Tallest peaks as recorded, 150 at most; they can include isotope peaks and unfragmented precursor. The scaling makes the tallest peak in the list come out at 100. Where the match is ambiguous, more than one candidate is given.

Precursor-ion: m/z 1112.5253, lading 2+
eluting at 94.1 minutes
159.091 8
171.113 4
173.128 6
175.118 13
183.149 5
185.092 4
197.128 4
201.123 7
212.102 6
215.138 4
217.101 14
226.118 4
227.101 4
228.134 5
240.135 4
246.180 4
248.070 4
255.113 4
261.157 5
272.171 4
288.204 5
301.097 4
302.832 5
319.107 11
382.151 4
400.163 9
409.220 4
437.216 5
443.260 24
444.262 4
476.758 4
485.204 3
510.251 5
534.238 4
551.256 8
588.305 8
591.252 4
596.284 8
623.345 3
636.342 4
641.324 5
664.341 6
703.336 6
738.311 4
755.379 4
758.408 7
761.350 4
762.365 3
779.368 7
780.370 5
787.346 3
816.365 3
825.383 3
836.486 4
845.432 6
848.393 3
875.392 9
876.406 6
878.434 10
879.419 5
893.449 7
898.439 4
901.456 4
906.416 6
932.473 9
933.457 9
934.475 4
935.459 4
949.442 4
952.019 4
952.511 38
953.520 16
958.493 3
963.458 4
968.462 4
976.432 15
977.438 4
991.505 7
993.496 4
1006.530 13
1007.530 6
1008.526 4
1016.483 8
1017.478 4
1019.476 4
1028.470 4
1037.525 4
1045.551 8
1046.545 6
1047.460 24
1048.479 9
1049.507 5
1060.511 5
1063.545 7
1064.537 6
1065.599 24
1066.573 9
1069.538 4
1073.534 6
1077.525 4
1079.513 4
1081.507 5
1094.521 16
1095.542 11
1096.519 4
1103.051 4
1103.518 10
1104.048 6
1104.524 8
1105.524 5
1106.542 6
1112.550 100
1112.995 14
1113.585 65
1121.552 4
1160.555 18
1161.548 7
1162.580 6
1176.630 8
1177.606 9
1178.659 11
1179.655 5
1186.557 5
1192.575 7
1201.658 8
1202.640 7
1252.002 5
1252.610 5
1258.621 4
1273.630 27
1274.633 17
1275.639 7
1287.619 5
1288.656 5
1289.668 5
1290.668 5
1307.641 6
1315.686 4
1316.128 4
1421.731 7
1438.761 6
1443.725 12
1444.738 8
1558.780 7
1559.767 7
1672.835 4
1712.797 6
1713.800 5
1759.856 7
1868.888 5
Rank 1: C(cam)SAFSLDGILLATGDDNGEIR
Posterior probability: 0.90
Formula: C93H150N26O35S
Bond coverage: 13 of 20
Taxon: Mus musculus
Measured neutral mass: 2223.036 Da
Ions assigned:
175.118  y1
248.070  b2
288.204  y2
301.097  b3-H2O
319.107  b3
588.305  y5
703.336  y6
875.392  y8
976.432  y9
977.438  y9 13C
1047.460  y10
1103.518  parent-H2O^2
1160.555  y11
1161.548  y11 13C
1177.606  b11
1273.630  y12
1274.633  y12 13C
1275.639  y12 13C2
1443.725  y14
1444.738  y14 13C
1558.780  y15

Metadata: The biological material was derived from Mus musculus. Sample details: strain: C57BL/6; material: jejunum enterocytes. The proteins were cleaved with trypsin. Dissociation method: HCD.